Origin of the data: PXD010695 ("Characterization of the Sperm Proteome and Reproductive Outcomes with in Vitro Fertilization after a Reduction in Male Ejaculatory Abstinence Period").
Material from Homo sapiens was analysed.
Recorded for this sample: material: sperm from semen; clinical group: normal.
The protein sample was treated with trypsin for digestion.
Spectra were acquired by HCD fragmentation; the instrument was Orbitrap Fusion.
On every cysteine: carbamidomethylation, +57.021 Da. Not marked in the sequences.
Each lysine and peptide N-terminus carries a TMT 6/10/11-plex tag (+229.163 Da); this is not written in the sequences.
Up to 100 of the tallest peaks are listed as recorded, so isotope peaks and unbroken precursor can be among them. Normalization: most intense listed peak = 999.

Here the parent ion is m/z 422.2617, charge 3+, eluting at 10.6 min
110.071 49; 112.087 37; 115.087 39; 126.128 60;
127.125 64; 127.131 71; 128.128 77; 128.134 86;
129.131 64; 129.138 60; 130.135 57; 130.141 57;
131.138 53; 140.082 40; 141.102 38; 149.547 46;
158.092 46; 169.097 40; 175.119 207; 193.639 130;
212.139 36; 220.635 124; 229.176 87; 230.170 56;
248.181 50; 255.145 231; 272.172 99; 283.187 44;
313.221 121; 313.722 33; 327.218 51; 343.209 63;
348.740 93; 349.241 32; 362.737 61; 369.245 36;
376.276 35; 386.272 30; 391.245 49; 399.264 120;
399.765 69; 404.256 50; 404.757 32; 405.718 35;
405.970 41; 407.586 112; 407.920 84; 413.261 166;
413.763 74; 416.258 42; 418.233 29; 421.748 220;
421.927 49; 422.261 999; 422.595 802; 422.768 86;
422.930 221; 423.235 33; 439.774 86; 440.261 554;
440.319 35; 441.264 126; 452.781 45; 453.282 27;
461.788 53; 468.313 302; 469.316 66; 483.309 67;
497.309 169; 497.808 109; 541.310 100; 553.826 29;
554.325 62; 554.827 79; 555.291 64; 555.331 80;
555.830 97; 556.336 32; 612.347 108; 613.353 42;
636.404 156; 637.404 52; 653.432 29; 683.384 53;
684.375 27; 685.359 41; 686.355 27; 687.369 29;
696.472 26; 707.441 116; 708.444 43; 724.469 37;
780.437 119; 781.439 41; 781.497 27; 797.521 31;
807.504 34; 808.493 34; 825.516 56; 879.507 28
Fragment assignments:
175.119,y1
272.172,y2
343.209,y3
440.261,y4
220.635,y4 2+
541.310,y5
612.347,y6
683.384,y7
780.437,y8
879.507,y9
386.272,b1
193.639,b1 2+
653.432,b4
327.218,b4 2+
724.469,b5
362.737,b5 2+
825.516,b6
413.261,b6 2+
461.788,b7 2+
497.309,b8 2+
158.092,y1-NH3
255.145,y2-NH3
468.313,b2-NH3
283.187,b3-NH3 2+
636.404,b4-NH3
707.441,b5-NH3
807.504,b6-H2O
808.493,b6-NH3
404.256,b6-H2O 2+
452.781,b7-H2O 2+
696.472,a5
797.521,a6
416.258,precursor-H2O 3+
422.261,precursor 3+
141.102,internal PA-CO
169.097,internal PA
112.087,immonium R-NH3
230.170,intact tag
126.128,reporter ion
127.125,reporter ion
127.131,reporter ion
128.128,reporter ion
128.134,reporter ion
129.131,reporter ion
129.138,reporter ion
130.135,reporter ion
130.141,reporter ion
131.138,reporter ion
404.757,b6-H2O 2+ M+1
413.763,b6 2+ M+1
422.595,precursor 3+ M+1
422.930,precursor 3+ M+2
441.264,y4 M+1
453.282,b7-H2O 2+ M+1
469.316,b2-NH3 M+1
497.808,b8 2+ M+1
613.353,y6 M+1
637.404,b4-NH3 M+1
708.444,b5-NH3 M+1
781.439,y8 M+1
ID: RVPAATPAPR
Posterior probability: 99%
Mods: only the fixed ones
Formula: C53[13C]4H98N17[15N]O14
Mass error: +1.4 ppm
Cleavages seen: 9 of 9
Protein match: CMT1A duplicated region transcript 15 protein (CDRT15, Q96T59)
Residues whose order the peaks leave open: none